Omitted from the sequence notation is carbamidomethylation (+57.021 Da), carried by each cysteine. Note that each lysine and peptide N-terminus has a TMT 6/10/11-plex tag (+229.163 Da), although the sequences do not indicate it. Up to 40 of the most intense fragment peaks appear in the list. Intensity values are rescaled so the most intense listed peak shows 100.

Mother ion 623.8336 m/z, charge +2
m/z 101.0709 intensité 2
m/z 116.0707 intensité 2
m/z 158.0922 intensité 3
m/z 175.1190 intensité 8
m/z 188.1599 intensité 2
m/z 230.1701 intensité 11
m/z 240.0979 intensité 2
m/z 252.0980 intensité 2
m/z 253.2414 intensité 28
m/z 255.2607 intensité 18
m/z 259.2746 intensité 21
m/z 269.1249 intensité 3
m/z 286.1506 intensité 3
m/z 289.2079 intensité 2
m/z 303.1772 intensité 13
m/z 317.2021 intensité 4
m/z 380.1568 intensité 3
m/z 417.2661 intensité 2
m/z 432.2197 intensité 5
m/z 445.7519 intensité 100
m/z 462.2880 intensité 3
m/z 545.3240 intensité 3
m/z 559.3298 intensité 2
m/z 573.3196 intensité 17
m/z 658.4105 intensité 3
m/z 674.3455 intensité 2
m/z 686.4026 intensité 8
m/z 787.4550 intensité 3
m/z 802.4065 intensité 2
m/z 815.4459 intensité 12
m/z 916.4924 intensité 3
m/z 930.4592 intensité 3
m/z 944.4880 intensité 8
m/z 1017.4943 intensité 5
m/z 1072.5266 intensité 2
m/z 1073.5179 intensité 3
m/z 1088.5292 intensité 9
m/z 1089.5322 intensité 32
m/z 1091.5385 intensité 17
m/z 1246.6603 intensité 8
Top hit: SQQLEEQR
Assignment confidence: 99%
Mods: only the fixed ones
Monoisotopic mass: 1245.6516 Da
Precursor error: +0.8 ppm
Share of listed intensity explained: 33%
Observed mass: 1245.653 Da
Peak annotations: Q immonium at 101.07, y1-NH3 at 158.09, y1 at 175.12, whole tag at 230.17, y2-NH3 at 286.15, a1 at 289.21, y2 at 303.18, b1 at 317.20, a2 at 417.27, y3 at 432.22, a3 at 545.32, b3 at 573.32, a4 at 658.41, y5 at 674.35, b4 at 686.40, a5 at 787.46, y6 at 802.41, b5 at 815.45, a6 at 916.49, y7 at 930.46, b6 at 944.49, prec at 1246.66

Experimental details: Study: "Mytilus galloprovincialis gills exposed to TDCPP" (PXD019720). The sample analysed here came from Mytilus galloprovincialis. Recorded for this sample: run type: fraction series; material: gills; mixed conditions: control, solvent control (acetone) and TDCPP 10 µg/L at 7 and 28 days; extract: high pH reversed-phase peptide fraction; fraction: fraction 1. The sample was digested using trypsin. Spectra from LTQ Orbitrap Elite.